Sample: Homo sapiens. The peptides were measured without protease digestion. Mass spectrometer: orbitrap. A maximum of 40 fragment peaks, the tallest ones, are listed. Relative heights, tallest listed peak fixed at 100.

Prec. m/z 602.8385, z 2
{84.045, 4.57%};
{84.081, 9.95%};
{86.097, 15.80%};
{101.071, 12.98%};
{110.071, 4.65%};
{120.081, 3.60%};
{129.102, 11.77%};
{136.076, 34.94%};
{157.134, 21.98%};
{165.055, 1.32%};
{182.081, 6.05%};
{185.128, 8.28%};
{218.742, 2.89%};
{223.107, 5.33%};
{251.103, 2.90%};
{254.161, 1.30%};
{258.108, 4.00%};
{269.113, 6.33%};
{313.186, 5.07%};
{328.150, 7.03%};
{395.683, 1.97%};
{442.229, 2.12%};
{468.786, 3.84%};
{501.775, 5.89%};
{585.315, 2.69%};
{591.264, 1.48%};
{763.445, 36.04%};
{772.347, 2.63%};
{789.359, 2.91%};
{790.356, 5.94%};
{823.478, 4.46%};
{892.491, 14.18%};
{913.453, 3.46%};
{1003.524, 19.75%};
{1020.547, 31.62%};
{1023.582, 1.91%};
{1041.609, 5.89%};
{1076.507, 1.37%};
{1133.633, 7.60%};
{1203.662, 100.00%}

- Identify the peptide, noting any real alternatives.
  ALQEPRKLSY
Reliability: 99%

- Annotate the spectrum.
  84.045 is immonium E-H2O, 84.081 is immonium K-NH3, 86.097 is immonium L/I, 101.071 is immonium Q, 136.076 is immonium Y, 157.134 is a(2), 182.081 is y(1), 185.128 is b(2), 251.103 is y(2)-H2O, 254.161 is int(PR), 258.108 is int(QE), 269.113 is y(2), 313.186 is b(3), 442.229 is b(4), 468.786 is b(8)^2+, 501.775 is y(8)-H2O^2+, 763.445 is y(6), 823.478 is b(7), 892.491 is y(7), 1003.524 is y(8)-NH3, 1020.547 is y(8), 1133.633 is y(9)